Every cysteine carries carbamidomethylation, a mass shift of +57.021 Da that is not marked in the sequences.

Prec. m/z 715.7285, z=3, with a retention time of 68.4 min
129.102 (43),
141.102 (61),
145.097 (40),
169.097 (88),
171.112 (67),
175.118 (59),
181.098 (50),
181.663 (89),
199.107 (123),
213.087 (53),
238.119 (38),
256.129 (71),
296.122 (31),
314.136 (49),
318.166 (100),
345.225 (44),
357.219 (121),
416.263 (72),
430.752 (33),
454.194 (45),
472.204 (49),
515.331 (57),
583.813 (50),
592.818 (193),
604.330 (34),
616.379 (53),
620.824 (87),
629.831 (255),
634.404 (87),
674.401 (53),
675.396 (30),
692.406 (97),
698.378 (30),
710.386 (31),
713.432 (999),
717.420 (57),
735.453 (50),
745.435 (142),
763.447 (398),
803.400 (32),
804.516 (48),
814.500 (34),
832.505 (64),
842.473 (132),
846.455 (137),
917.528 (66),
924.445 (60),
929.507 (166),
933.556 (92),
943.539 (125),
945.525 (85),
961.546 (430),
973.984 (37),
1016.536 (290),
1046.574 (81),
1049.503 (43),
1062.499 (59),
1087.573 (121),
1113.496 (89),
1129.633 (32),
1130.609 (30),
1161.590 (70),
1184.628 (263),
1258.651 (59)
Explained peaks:
- internal AP-CO, 141.102
- internal AP, 169.097
- internal VA, 171.112
- y(1), 175.118
- a(2), 199.107
- internal PAS-H2O, 238.119
- internal PAS, 256.129
- internal SEP-H2O, 296.122
- internal SEP, 314.136
- y(3), 345.225
- y(7)^2, 357.219
- y(4), 416.263
- b(8)^2, 430.752
- internal PASSE, 472.204
- y(5), 515.331
- y(12)-H2O^2, 583.813
- y(12)^2, 592.818
- y(6), 616.379
- internal PRPVLA, 634.404
- b(6)-H2O, 674.401
- b(6), 692.406
- y(7), 713.432
- a(7), 735.453
- b(7)-H2O, 745.435
- b(7), 763.447
- y(8), 842.473
- y(9), 929.507
- a(9), 933.556
- b(9)-H2O, 943.539
- b(9), 961.546
- y(10), 1016.536
- y(11), 1087.573
- b(11), 1129.633
- y(12), 1184.628
Top hit: EPRPVLAPTPASSEPTVAAVR
Probability: 0.99
Chemical formula: C94H157N27O30
Theoretical neutral mass: 2144.1590 Da
Intensity explained: 71%
Cleavages seen: 14 of 20
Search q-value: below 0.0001
Taxon: Mycobacterium tuberculosis
Precursor neutral mass: 2144.164 Da

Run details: The specimen is from Mycobacterium tuberculosis H37Rv. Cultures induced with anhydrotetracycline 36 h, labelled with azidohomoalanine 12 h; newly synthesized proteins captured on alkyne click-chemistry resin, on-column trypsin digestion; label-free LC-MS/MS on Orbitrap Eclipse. The proteins underwent trypsin digestion. Instrument = Orbitrap Eclipse.